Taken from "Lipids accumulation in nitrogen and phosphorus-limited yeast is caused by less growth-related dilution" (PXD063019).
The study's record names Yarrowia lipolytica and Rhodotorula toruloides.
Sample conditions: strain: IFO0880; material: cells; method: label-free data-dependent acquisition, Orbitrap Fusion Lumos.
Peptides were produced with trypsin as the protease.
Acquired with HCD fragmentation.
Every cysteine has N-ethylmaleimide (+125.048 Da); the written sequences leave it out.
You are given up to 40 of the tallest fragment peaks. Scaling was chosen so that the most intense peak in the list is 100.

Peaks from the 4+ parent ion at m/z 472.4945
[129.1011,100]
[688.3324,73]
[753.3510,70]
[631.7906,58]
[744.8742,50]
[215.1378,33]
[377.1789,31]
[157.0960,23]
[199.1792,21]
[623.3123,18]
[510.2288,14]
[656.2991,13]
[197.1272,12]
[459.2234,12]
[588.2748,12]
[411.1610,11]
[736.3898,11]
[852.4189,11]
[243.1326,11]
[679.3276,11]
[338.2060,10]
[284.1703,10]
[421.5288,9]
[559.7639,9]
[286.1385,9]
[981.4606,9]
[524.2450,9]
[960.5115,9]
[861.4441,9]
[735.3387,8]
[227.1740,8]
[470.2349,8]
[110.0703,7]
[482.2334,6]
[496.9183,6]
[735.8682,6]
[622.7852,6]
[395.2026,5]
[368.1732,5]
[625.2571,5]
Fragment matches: [(129.1011, "a2+"), (688.3324, "y13++"), (753.3510, "y7+"), (631.7906, "y12++"), (744.8742, "y14++"), (215.1378, "internal EI-CO"), (377.1789, "y7++"), (157.0960, "b2+"), (199.1792, "internal II-CO"), (656.2991, "y6+"), (197.1272, "internal VP"), (459.2234, "y13+++"), (588.2748, "y11++"), (411.1610, "internal SGHE"), (852.4189, "y8+"), (243.1326, "internal EI"), (679.3276, "y13-H2O++"), (284.1703, "y2+"), (421.5288, "y12+++"), (559.7639, "y10++"), (286.1385, "b3+"), (981.4606, "y9+"), (735.3387, "y7-H2O+"), (227.1740, "internal II"), (470.2349, "y4+"), (110.0703, "H immonium"), (482.2334, "y9-H2O++"), (496.9183, "y14+++"), (735.8682, "y14-H2O++"), (622.7852, "y12-H2O++"), (395.2026, "y3-H2O+"), (368.1732, "y7-H2O++")]
Possible identities:
#1 GVEIILSGHEVPGEGEHK (prob. 99%)
PTMs: none
Chemical formula: C82H131N23O28
Precursor mass error: -2.4 ppm
Backbone bonds with an ion: 13 of 17
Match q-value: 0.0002
Neutral mass: 1885.949 Da